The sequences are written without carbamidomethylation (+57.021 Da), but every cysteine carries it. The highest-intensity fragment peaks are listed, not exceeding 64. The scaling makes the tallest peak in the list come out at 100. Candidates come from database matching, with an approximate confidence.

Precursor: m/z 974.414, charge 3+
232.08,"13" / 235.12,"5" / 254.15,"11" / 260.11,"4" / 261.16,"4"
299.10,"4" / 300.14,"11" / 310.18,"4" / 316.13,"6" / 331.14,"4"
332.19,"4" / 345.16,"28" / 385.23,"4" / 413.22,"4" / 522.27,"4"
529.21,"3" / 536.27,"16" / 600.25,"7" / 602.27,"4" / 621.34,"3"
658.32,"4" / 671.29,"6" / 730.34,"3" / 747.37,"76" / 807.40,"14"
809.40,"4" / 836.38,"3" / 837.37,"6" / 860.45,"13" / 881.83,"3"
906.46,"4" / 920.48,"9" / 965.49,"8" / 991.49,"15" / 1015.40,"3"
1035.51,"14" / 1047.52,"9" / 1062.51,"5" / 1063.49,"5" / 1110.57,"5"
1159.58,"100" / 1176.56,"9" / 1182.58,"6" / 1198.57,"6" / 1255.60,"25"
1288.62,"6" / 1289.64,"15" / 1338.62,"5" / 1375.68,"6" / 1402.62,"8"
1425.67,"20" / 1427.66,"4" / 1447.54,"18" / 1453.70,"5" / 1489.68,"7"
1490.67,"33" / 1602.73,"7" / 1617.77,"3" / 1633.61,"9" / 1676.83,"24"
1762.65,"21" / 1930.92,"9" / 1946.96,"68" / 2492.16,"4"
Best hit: KPEDWDEDMDGEWEPAMIPNPEYK
Chance of being right: 0.90
Modified residues: none; Elemental formula: C129H181N29O45S2; Monoisotopic mass: 2920.2208 Da; Bonds covered: 9 of 23; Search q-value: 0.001; Protein match: Calreticulin (calr3b, A0A0R4IL29); Protein positions: 250-273; Taxon: Danio rerio
Fragment annotation:
310.18: y_2+
536.27: y_4+
747.37: y_6+
860.45: y_7+
991.49: y_8+
1159.58: y_10+
1288.62: y_11+
1015.40: b_8+
1447.54: b_12+
1633.61: b_13+
1762.65: b_14+
881.83: b_14++
730.34: y_6-NH3+
300.14: internal-PAM
413.22: internal-PAMI

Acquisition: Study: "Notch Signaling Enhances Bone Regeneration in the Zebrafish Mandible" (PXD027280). The sample was prepared from Danio rerio. The sample: material: regenerating mandible tissue. Digestion enzyme: trypsin. Instrument | Q Exactive HF. These are deconvoluted peaks, so an ion of higher charge, the precursor included, can appear at its 1+ m/z.